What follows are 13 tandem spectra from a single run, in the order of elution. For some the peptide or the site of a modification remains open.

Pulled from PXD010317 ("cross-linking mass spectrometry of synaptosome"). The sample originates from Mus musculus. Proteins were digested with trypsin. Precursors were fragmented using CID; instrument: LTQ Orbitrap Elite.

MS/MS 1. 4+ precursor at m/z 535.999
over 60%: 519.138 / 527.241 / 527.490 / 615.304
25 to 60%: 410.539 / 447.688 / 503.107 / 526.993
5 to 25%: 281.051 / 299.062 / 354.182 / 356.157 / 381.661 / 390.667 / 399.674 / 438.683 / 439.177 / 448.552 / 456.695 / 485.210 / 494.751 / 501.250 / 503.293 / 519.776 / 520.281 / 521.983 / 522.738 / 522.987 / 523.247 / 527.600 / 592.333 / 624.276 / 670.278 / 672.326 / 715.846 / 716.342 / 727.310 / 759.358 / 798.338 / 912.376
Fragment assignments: y(6)^2+ 354.182 | y(9)^2+ +PPS 494.751 | y(12)^2+ +PSG 615.304 | y(12)^3+ 410.539 | y(13)^2+ +N 672.326 | y(13)^3+ 448.552 | y(14)^2+ +S 715.846 | y(15)^2+ +S 759.358 | b(6) 624.276 | b(7)^2+ +S 356.157 | b(8) +S 798.338 | b(8)^2+ 399.674 | b(9) +N 912.376 | b(9)^2+ 456.695 | b(8)-H2O^2+ 390.667 | b(9)-H2O^2+ 447.688 | internal PSGPPS 523.247 | y(14)^2+ isotope 716.342
Best match: HSTPSNSSNPSGPPSPNSPHR (strong)
Theoretical neutral mass: 2139.9682 Da | Bonds covered: 6 of 20

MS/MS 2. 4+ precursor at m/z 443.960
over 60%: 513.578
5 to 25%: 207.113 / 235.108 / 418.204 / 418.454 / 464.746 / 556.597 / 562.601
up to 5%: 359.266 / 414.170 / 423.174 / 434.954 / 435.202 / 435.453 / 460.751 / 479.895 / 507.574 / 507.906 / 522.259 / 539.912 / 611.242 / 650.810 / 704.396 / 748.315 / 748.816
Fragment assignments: y(3) +VIK 359.266 | y(7) 704.396 | y(9)^2+ +SH 464.746 | y(10)^2+ +D 522.259 | y(12)^2+ +EQ 650.810 | y(13)^3+ +H 479.895 | y(14)^3+ +T 513.578 | y(15)^3+ +F 562.601 | b(2) +SF 235.108 | b(7)^2+ 423.174 | b(11)^3+ 414.170 | b(14)-H2O^2+ 748.315 | a(2) 207.113 | b(14)-H2O^2+ isotope 748.816
Best match: SFTHEQDSHGNSSVIK (very strong)
Theoretical neutral mass: 1771.8125 Da | Bonds covered: 9 of 15

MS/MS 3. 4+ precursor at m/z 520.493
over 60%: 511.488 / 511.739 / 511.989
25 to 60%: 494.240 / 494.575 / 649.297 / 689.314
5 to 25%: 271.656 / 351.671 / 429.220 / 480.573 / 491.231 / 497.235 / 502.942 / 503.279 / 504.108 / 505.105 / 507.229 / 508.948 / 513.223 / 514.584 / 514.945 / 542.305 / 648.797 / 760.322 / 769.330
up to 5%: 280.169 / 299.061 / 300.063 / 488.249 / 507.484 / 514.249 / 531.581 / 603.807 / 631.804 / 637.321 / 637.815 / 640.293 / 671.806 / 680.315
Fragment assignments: y(12)^2+ 631.804 | y(13)^2+ +D 689.314 | y(14)^2+ +C(cam) 769.330 | y(14)^3+ 513.223 | b(4) 429.220 | b(5) +I 542.305 | b(5)^2+ 271.656 | b(6)^2+ +C(cam) 351.671 | y(13)-H2O^2+ 680.315 | y(14)-H2O^2+ 760.322
Best match: RASNIC(cam)DTDSHVSSSTSVR (weak)

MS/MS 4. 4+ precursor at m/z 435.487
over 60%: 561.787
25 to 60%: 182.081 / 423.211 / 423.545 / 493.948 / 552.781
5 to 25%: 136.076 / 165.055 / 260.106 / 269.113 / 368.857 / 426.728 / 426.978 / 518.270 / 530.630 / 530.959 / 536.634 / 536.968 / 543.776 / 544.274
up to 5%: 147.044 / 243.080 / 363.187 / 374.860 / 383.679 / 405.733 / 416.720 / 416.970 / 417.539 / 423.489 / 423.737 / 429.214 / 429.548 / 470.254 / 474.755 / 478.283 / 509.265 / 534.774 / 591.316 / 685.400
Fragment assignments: y(7)^2+ 405.733 | y(8)^2+ +E 470.254 | y(9)^2+ +E 534.774 | y(10)^2+ +L 591.316 | y(13)^3+ +GIK 493.948 | y(14)^3+ +Q 536.634 | b(2) +MQ 260.106 | b(2)-NH3 243.080 | y(14)^3+ isotope 536.968
Best match: MQGIKLEEQRPGPQK (strong)
Theoretical neutral mass: 1737.9196 Da | Bonds covered: 6 of 14

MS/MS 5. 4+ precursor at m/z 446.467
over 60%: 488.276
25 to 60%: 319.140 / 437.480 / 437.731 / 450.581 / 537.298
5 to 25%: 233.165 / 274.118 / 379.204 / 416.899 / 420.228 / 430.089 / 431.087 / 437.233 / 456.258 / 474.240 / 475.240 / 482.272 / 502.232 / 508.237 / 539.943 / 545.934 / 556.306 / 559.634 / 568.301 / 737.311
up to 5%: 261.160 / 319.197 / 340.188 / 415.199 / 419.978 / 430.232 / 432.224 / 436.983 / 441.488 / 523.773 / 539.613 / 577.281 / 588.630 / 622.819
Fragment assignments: y(3) +TAK 319.197 | y(5) +EE 577.281 | y(6) +C(cam) 737.311 | y(8)^2+ +LV 475.240 | y(13)^3+ 508.237 | y(14)^3+ +L 545.934 | b(2) +FL 261.160 | b(8)^2+ 474.240 | b(9)^2+ +V 523.773 | y(4)-H2O 430.232 | a(2) 233.165
Best match: FLSDHPHLVC(cam)EETAK (strong)
Theoretical neutral mass: 1781.8407 Da | Bonds covered: 7 of 14

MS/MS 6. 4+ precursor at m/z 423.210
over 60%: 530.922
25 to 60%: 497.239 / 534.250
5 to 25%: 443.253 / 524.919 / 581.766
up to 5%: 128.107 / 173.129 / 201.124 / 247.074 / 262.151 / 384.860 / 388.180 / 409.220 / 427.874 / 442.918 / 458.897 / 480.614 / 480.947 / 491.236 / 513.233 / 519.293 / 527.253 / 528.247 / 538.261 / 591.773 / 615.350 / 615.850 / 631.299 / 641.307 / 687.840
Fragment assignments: y(2) +SR 262.151 | y(3) +F 409.220 | y(4) +E 538.261 | y(8)^2+ 513.233 | y(9)^2+ +H 581.766 | y(9)^3+ 388.180 | y(10)^2+ +V 631.299 | y(11)^2+ +L 687.840 | y(11)^3+ 458.897 | y(12)^3+ +D 497.239 | y(13)^3+ +T 530.922 | b(2) +VT 201.124 | b(10)^3+ 384.860 | b(11)^2+ +E 641.307 | b(11)^3+ 427.874 | a(2) 173.129
Best match: VTDLVHRESDEFSR (very strong)
Theoretical neutral mass: 1688.8118 Da | Bonds covered: 9 of 13

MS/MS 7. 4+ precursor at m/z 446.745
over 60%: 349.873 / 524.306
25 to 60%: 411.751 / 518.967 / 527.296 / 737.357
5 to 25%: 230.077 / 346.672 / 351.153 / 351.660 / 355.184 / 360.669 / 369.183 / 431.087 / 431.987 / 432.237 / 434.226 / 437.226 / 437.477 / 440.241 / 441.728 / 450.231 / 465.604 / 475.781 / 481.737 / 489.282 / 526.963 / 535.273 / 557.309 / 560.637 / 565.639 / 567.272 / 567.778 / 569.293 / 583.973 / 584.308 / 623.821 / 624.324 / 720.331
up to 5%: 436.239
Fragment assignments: y(7)^2+ 411.751 | y(8)^2+ +Q 475.781 | y(9)^2+ +P 524.306 | y(9)^3+ 349.873 | y(14)^3+ 518.967 | y(15)^3+ +D 557.309 | b(2) +ND 230.077 | b(7) 737.357 | b(7)^2+ 369.183 | b(9)^2+ +PQ 481.737 | b(7)-NH3 720.331 | b(7)-NH3^2+ 360.669
Best match: NDSHGLLPQPRPSIPR (strong)
Theoretical neutral mass: 1782.9489 Da | Bonds covered: 5 of 15

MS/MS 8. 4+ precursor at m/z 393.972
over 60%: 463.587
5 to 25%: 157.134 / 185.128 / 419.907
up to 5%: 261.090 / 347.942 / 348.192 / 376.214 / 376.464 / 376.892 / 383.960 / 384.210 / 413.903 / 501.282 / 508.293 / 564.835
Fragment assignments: y(10)^2+ 508.293 | y(11)^2+ +L 564.835 | y(11)^3+ 376.892 | y(12)^3+ +E 419.907 | y(13)^3+ +M 463.587 | y(13)^4+ 347.942 | y(14)^3+ +L 501.282 | y(14)^4+ 376.214 | b(2) +AL 185.128 | a(2) 157.134 | internal ME 261.090 | y(13)^4+ isotope 348.192 | y(14)^4+ isotope 376.464
Best match: ALMELGGGKPLPHPR (strong)
Theoretical neutral mass: 1571.8606 Da | Bonds covered: 5 of 14

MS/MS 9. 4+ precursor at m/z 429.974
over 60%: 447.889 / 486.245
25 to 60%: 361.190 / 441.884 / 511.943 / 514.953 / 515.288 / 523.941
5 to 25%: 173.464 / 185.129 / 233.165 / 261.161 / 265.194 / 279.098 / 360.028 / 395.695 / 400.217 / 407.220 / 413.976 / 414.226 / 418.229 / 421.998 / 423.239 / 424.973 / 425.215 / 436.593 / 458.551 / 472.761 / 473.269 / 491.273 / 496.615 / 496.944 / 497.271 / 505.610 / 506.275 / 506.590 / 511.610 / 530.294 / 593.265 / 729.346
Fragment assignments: y(8)^2+ 472.761 | y(12)^3+ 486.245 | y(13)^3+ +I 523.941 | b(2) +FI 261.161 | b(12)^2+ 729.346 | y(7)-H2O^2+ 414.226 | a(2) 233.165 | p-CH4SO^4+ 413.976
Best match: FIM(ox)LHDVRQEDGIK (strong)
Theoretical neutral mass: 1715.8665 Da | Bonds covered: 4 of 13

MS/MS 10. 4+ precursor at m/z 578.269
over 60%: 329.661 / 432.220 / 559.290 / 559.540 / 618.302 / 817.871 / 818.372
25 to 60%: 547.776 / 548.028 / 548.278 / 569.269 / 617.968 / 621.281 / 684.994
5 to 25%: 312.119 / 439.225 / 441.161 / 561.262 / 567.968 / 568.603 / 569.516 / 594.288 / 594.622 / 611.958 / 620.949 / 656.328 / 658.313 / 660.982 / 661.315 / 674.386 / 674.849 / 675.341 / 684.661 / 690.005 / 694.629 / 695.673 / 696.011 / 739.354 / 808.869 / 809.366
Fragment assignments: y(4) 432.220 | y(5) +E 561.262 | y(6) +P 658.313 | y(6)^2+ 329.661 | y(15)^3+ 594.288 | y(16)^3+ +A 617.968 | y(17)^3+ +E 660.982 | y(18)^3+ +A 684.661 | b(3)-H2O 312.119 | b(4)-H2O 441.161 | b(14)-H2O^2+ 817.871 | y(15)^3+ isotope 594.622 | y(16)^3+ isotope 618.302 | y(17)^3+ isotope 661.315 | y(18)^3+ isotope 684.994 | b(14)-H2O^2+ isotope 818.372
Best match: EEAEALHAWERGSWPEGAER (strong)
Theoretical neutral mass: 2309.0461 Da | Bonds covered: 7 of 19

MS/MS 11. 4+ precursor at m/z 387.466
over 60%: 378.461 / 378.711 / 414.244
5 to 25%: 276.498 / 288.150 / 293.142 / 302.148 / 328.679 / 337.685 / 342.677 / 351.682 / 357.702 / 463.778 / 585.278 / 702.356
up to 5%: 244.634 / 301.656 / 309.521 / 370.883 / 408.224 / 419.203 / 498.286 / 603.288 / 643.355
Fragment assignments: y(5) 643.355 | y(6)^2+ +A 357.702 | y(7)^2+ +L 414.244 | y(7)^3+ 276.498 | y(8)^2+ +V 463.778 | y(8)^3+ 309.521 | y(10)^3+ +PS 370.883 | y(9)-H2O^2+ 498.286 | b(4)-H2O 419.203 | b(6)-H2O 603.288 | b(6)-H2O^2+ 302.148 | b(7)-H2O 702.356 | b(7)-H2O^2+ 351.682 | b(8)-H2O^2+ 408.224
Best match: EGHLPSVLAM(ox)IHVK (strong)
Theoretical neutral mass: 1545.8337 Da | Bonds covered: 5 of 13

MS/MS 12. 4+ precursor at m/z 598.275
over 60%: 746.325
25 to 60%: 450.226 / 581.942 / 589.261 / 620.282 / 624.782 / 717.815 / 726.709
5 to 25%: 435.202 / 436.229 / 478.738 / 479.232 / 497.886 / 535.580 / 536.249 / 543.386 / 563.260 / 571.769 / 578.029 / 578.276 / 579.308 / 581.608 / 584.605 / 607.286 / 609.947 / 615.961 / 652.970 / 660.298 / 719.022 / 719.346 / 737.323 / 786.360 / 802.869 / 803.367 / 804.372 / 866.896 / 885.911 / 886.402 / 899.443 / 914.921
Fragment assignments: y(3) +EMR 435.202 | y(5) +GA 563.260 | y(6) +G 620.282 | y(10)^2+ 589.261 | y(11)^2+ +A 624.782 | y(12)^2+ +A 660.298 | y(13)^2+ +D 717.815 | y(14)^2+ +G 746.325 | y(14)^3+ 497.886 | y(15)^2+ +L 802.869 | y(15)^3+ 535.580 | y(16)^3+ +F 584.605 | b(7) 786.360 | b(8) +L 899.443 | b(8)^2+ 450.226 | b(9)^2+ +G 478.738 | b(10)^2+ +D 536.249 | b(11)^2+ +A 571.769 | b(12)^2+ +A 607.286 | b(15)^2+ +AHW 804.372 | b(16)^2+ +Y 885.911 | b(17)^3+ +G 609.947 | y(14)-H2O^2+ 737.323 | y(15)^2+ isotope 803.367
Best match: AVEHAMFLGDAAAHWYGGAEMR (very strong)
Theoretical neutral mass: 2389.0732 Da | Bonds covered: 11 of 21

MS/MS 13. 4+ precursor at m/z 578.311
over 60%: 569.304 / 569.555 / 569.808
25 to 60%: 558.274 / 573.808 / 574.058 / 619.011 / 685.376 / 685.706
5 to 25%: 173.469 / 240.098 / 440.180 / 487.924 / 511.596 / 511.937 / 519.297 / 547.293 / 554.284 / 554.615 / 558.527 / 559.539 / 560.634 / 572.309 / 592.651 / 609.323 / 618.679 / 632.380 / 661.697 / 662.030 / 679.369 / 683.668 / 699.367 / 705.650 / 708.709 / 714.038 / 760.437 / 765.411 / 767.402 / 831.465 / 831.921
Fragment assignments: y(4) 519.297 | y(5) +L 632.380 | y(6) +Q 760.437 | y(7) +A 831.465 | y(16)^3+ 618.679 | y(17)^3+ +E 661.697 | y(18)^3+ +A 685.376 | b(2)-NH3 240.098 | b(4)-NH3 440.180 | p-H2O^4+ 573.808 | p-NH3^4+ 574.058 | y(16)^3+ isotope 619.011 | y(17)^3+ isotope 662.030 | y(18)^3+ isotope 685.706
Best match: QQAELSSVREHTLAQLMQLK (strong)
Theoretical neutral mass: 2309.2162 Da | Bonds covered: 7 of 19